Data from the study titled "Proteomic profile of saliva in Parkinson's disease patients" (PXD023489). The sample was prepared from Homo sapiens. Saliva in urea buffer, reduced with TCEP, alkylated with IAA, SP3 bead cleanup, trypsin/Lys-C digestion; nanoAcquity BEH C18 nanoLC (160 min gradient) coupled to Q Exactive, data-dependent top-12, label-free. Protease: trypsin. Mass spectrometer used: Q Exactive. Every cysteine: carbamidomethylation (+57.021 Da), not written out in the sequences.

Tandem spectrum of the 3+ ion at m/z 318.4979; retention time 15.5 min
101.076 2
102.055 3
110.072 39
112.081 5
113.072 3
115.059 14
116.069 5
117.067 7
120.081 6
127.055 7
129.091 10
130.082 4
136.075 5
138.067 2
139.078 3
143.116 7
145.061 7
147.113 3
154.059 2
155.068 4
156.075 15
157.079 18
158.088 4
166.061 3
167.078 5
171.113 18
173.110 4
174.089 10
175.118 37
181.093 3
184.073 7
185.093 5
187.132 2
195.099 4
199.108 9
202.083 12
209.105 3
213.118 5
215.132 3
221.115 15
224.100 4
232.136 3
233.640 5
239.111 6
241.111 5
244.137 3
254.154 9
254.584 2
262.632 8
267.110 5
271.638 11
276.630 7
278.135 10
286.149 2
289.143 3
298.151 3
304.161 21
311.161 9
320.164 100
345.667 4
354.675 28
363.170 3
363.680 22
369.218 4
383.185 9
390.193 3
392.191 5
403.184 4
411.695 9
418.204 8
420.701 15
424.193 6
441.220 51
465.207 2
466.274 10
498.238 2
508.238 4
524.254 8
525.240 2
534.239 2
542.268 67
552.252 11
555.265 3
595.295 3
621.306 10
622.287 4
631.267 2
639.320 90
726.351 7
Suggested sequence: VQLDGHER
Confidence: probable, 95%
Not ruled out: none found
Mods: none
Backbone bonds with an ion: 5 of 7
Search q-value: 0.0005
Source protein: Protein orai-2 (ORAI2, Q96SN7)
Protein positions: 242-249
Organism: Homo sapiens
Neutral mass: 952.472 Da
Residues the ladder does not order: V1-Q2, L3-D4
Identified fragments: 441.220 y3; 110.072 Imm-H; 175.118 y1; 354.675 y6-H2O^2; 363.680 y6^2; 304.161 y2; 221.115 y3^2; 726.351 y6; 424.193 y3-NH3; 241.111 y4-NH3^2; 102.055 Imm-E; 390.193 b7^2; 498.238 y4; 286.149 y2-H2O